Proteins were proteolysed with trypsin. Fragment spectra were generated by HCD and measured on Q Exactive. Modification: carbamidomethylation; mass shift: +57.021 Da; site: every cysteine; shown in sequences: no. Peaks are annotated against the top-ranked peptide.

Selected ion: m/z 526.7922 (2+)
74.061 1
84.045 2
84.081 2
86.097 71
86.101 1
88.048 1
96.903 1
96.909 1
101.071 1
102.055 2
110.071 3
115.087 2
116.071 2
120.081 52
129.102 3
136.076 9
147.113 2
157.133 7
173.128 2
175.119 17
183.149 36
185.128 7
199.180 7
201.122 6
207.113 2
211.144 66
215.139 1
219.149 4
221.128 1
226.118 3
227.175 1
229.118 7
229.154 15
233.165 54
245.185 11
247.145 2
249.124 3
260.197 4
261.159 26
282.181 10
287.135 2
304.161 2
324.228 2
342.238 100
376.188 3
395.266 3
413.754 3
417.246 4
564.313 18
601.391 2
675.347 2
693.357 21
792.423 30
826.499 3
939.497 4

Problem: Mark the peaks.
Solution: 175.119 = y1 +R, 304.161 = y2 +E, 417.246 = y3 +L, 564.313 = y4 +F, 693.357 = y5 +E, 792.423 = y6 +V, 939.497 = y7 +F, 261.159 = b2 +LF, 287.135 = y2-NH3, 675.347 = y5-H2O, 233.165 = a2, 201.122 = internal VE-CO, 219.149 = internal FV-CO, 229.118 = internal VE, 247.145 = internal FV, 376.188 = internal FVE, 84.045 = immonium E-H2O, 86.097 = immonium L/I, 102.055 = immonium E, 120.081 = immonium F

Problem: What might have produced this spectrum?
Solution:
- LFVEFLER (0.99)

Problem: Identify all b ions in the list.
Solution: b2.

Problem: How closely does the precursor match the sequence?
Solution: Against the calculated m/z of 526.7924, the error is -0.4 ppm.